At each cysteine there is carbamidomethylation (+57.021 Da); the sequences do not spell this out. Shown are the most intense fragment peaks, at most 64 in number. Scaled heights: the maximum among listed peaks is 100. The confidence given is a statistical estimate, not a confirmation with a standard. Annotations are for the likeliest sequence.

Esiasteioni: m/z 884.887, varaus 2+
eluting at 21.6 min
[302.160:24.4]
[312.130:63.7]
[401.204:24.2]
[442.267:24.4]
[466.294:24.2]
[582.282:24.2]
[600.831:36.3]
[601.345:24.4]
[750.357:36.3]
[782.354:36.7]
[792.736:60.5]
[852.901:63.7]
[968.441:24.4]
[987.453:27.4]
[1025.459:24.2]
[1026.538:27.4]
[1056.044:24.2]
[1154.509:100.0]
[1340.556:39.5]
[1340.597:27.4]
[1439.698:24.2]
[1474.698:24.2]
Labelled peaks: y4 = 582.28 | y6 +AE = 782.35 | y7 +W = 968.44 | y9 +AD = 1154.51 | y11 +DA = 1340.56 | b5-H2O = 312.13
Proposed sequence: SGAGGVDAADWAEM[+15.9949]LM[+15.9949]R 90%
Theoretical neutral mass: 1767.7556 Da
Bonds covered: 5 of 16
Order taken from the database: S1-V6, D7-A8, A9-D10, A12-E13, M14-R17

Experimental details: Sample details: organism: Mycobacterium bovis BCG; medium: Sauton medium; extract: SDS-PAGE gel band, in-gel trypsin digest. Proteins were subjected to digestion with trypsin. Run on TripleTOF 5600.